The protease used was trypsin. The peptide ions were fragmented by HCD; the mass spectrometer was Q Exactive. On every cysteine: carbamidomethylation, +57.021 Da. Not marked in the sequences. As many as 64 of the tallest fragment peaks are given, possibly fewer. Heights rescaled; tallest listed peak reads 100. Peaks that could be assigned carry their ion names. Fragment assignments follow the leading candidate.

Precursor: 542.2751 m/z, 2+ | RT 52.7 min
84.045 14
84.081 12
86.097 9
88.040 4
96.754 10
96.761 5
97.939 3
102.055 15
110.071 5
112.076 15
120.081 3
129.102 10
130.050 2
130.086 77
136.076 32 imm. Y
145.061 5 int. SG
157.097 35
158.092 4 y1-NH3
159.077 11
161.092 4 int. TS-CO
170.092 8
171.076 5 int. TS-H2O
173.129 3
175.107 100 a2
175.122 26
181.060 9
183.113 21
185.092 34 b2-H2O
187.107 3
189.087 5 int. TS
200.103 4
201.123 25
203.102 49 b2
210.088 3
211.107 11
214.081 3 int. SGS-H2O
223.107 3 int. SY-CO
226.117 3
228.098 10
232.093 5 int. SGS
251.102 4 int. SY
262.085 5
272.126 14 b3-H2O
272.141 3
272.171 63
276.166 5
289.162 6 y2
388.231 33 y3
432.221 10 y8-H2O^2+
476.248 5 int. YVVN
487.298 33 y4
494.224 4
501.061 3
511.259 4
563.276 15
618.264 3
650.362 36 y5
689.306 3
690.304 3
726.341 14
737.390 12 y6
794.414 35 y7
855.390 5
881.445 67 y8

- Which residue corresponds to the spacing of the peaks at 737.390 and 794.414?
  Spacing 57.024 -> glycine (G), residue mass 57.021.

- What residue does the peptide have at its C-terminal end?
  Arginine, i.e. R.

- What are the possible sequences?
  TTSGSYVVNR, 99%

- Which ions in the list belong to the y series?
  y2, y3, y4, y5, y6, y7 and y8.

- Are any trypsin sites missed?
  Missed sites: 0.

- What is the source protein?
  Proteasome subunit beta (TRIADDRAFT_37861, B3RZQ4, Trichoplax adhaerens), residues 49 to 58.

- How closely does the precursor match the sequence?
  The calculated m/z comes out at 542.2751, for an error of 0.0 ppm.